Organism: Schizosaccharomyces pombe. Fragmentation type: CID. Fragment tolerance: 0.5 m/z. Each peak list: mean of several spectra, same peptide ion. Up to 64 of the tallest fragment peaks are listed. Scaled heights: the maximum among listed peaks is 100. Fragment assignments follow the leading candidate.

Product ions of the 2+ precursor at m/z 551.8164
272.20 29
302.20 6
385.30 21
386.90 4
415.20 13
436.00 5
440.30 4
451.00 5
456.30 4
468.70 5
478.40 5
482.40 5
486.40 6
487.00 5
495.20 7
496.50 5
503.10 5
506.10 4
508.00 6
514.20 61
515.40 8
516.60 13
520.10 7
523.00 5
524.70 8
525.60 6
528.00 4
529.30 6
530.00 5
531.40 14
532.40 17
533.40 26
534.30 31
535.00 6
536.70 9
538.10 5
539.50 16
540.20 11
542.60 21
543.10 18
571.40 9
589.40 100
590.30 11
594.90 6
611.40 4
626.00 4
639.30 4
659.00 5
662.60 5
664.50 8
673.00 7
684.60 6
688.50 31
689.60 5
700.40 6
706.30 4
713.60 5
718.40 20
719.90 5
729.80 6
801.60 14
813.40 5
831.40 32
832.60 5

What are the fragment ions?
- 272.20: y(2)
- 385.30: y(3)
- 532.40: y(4)
- 589.40: y(5)
- 688.50: y(6)
- 801.60: y(7)
- 302.20: b(3)
- 415.20: b(4)
- 514.20: b(5)
- 571.40: b(6)
- 718.40: b(7)
- 831.40: b(8)
- 700.40: b(7)-H2O
- 813.40: b(8)-H2O
- 543.10: precursor-H2O^2
- 590.30: y(5) isotope
- 689.60: y(6) isotope
- 832.60: b(8) isotope

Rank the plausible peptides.
SDVLVGFLPR
Chance of being right: 99%

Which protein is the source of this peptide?
Lysophospholipase NTE1 (nte1, Q9USJ4), residues 611 to 620.

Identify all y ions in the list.
y2, y3, y4, y5, y6 and y7.